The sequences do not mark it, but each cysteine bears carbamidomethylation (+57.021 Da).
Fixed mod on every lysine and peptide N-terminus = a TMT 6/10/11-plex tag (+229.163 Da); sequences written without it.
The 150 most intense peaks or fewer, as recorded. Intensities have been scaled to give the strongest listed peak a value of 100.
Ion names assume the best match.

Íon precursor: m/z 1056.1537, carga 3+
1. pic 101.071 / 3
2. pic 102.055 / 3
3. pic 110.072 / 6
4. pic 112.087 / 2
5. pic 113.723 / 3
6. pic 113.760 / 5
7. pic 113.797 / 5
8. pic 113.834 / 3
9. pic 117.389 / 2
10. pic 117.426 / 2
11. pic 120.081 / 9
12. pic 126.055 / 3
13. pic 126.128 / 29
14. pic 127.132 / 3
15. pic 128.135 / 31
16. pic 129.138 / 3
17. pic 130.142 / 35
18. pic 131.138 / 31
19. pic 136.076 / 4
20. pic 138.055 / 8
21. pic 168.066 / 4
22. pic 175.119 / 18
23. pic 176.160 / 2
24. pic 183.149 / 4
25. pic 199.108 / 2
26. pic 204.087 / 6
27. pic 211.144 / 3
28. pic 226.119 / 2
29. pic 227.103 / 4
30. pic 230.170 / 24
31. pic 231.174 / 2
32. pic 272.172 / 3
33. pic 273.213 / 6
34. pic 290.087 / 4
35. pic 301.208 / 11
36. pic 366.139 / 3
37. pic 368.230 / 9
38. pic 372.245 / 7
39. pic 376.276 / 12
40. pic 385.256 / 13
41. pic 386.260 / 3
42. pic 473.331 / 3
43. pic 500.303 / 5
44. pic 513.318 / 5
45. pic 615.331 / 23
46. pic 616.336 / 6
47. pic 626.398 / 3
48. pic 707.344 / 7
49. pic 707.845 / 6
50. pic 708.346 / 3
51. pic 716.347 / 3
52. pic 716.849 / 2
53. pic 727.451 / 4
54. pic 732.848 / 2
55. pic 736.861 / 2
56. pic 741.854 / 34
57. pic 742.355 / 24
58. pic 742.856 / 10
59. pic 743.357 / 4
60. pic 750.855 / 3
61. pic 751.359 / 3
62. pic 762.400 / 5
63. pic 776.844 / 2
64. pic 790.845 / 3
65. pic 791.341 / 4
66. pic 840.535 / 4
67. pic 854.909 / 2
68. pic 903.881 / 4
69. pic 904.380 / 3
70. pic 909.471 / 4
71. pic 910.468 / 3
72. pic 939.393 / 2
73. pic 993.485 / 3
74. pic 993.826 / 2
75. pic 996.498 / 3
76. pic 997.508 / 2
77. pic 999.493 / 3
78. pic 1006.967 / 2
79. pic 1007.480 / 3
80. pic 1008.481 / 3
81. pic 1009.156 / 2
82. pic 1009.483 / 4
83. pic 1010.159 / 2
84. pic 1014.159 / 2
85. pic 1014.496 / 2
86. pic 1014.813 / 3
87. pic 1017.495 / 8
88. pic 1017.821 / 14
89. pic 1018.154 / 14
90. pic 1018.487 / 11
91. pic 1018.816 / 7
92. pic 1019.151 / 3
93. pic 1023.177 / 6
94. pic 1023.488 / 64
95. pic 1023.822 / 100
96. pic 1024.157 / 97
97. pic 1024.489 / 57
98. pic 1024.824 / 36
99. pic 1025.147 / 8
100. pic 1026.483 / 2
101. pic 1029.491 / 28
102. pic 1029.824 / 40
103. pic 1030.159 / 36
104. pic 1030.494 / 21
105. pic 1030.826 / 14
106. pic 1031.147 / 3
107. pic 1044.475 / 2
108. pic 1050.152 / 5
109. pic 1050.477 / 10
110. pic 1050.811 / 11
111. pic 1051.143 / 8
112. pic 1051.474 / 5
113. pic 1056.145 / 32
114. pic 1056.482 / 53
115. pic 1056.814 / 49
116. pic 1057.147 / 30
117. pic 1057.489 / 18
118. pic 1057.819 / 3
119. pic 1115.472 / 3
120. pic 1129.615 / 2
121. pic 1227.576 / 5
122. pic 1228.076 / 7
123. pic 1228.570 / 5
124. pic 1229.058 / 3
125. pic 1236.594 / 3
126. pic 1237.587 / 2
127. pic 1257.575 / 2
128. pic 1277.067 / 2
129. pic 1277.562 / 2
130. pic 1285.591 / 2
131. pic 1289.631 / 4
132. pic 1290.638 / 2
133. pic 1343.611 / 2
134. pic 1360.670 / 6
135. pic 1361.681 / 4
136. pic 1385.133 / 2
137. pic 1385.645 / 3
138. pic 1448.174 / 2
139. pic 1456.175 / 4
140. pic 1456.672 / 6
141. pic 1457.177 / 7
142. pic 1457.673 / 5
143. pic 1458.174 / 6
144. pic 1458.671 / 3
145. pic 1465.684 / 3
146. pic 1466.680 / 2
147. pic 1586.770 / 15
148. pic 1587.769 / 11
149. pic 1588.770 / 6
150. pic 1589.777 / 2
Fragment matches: {"175.119": "y1", "385.256": "y3", "513.318": "y4", "626.398": "y5", "727.451": "y6", "840.535": "y7", "1129.615": "y9", "1289.631": "y10", "1360.670": "y11", "1586.770": "y13", "301.208": "b1", "372.245": "b2", "500.303": "b3", "615.331": "b4", "762.400": "b5", "909.471": "b6", "996.498": "b7", "1257.575": "b9", "707.344": "b10++", "790.845": "b11++", "903.881": "b13++", "368.230": "y3-NH3", "736.861": "y12-NH3++", "1227.576": "y20-H3PO4++", "741.854": "b11-H3PO4++", "854.909": "b13-H3PO4++", "273.213": "a1", "1023.488": "precursor-H3PO4+++", "1050.152": "precursor-H2O+++", "1056.145": "precursor+++", "183.149": "internal PL-CO", "199.108": "internal PE-CO", "211.144": "internal PL", "226.119": "internal QP", "227.103": "internal PE", "101.071": "immonium Q", "102.055": "immonium E", "112.087": "immonium R-NH3", "120.081": "immonium F", "230.170": "cleaved tag", "126.128": "tag reporter", "127.132": "tag reporter", "128.135": "tag reporter", "129.138": "tag reporter", "130.142": "tag reporter", "131.138": "tag reporter", "231.174": "cleaved tag iso1", "386.260": "y3 iso1", "616.336": "b4 iso1", "707.845": "b10++ iso1", "708.346": "b10++ iso2", "742.355": "b11-H3PO4++ iso1", "742.856": "b11-H3PO4++ iso2", "743.357": "b11-H3PO4++ iso3", "791.341": "b11++ iso1", "904.380": "b13++ iso1", "910.468": "b6 iso1", "997.508": "b7 iso1", "1023.822": "precursor-H3PO4+++ iso1", "1024.157": "precursor-H3PO4+++ iso2", "1024.489": "precursor-H3PO4+++ iso3", "1050.477": "precursor-H2O+++ iso1", "1050.811": "precursor-H2O+++ iso2", "1051.143": "precursor-H2O+++ iso3", "1056.482": "precursor+++ iso1", "1056.814": "precursor+++ iso2", "1057.147": "precursor+++ iso3", "1228.076": "y20-H3PO4++ iso1", "1228.570": "y20-H3PO4++ iso2", "1290.638": "y10 iso1", "1361.681": "y11 iso1", "1587.769": "y13 iso1", "1588.770": "y13 iso2", "1589.777": "y13 iso3"}
ID: AAQDFFSTCRS[Phospho]PEACCELTLQPLR
Chance of being right: 99%
Modified residues: phosphorylation on S11 | Formula: C128[13C]4H210N36[15N]O45PS3 | Precursor error: +3.4 ppm | Explained intensity: 68% | Source protein: Uroporphyrinogen decarboxylase (Urod, P70697) | Residues: 51-74 | Protein's organism: Mus musculus

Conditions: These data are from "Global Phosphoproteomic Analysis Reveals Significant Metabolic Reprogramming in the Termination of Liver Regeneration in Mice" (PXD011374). Sample source (organism): Mus musculus. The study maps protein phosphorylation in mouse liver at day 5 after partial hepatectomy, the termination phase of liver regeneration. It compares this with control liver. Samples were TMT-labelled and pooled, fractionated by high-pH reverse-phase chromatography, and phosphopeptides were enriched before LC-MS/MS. The sample: material: liver; extract: phosphopeptides (IMAC enrichment). Digestion protease: trypsin. Instrument: Q Exactive Plus (fragmentation by HCD).